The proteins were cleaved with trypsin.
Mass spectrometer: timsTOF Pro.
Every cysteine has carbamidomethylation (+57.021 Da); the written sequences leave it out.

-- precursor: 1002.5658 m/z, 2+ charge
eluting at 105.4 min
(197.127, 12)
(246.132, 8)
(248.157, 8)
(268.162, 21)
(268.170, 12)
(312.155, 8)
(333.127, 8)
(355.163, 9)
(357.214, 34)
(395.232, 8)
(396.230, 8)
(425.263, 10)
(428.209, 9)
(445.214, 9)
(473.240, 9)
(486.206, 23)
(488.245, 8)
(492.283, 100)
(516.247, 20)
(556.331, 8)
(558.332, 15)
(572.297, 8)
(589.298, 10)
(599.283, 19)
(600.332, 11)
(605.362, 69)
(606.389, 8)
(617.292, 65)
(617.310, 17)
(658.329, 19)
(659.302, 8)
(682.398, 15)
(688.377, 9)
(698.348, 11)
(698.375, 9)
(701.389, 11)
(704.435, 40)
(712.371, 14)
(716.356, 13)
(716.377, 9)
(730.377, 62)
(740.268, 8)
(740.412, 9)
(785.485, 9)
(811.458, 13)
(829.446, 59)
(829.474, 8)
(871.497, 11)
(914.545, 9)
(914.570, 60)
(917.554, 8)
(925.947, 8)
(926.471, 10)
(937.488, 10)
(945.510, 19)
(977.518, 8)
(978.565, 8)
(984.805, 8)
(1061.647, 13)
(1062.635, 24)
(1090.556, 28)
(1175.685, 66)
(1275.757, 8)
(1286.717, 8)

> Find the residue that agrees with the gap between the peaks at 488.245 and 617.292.
gap=129.047; residue=glutamate (E); residue mass=129.043

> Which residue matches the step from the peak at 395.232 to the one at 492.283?
The difference is 97.051, which corresponds to proline (P), residue mass 97.053.

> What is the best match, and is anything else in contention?
* ITAAMELVNFPIVLPFTK - 0.99

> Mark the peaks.
197.13 b(2)-18, 248.16 y(2), 268.16 b(3)-18, 357.21 b(4), 395.23 y(3), 445.21 internal AMEL, 473.24 internal MELV, 488.25 b(5), 492.28 y(4), 589.30 a(6), 599.28 b(6)-18, 605.36 y(5), 617.29 b(6), 704.44 y(6), 712.37 b(7)-18, 730.38 b(7), 829.45 b(8), 914.57 y(8), 926.47 b(9)-17, 1061.65 y(9), 1090.56 b(10), 1175.69 y(10)

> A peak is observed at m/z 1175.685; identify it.
The peak at m/z 1175.685 is assigned to y(10), which represents the last 10 residues (NFPIVLPFTK), charge 1+.

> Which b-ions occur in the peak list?
b4, b5, b6, b7, b8 and b10.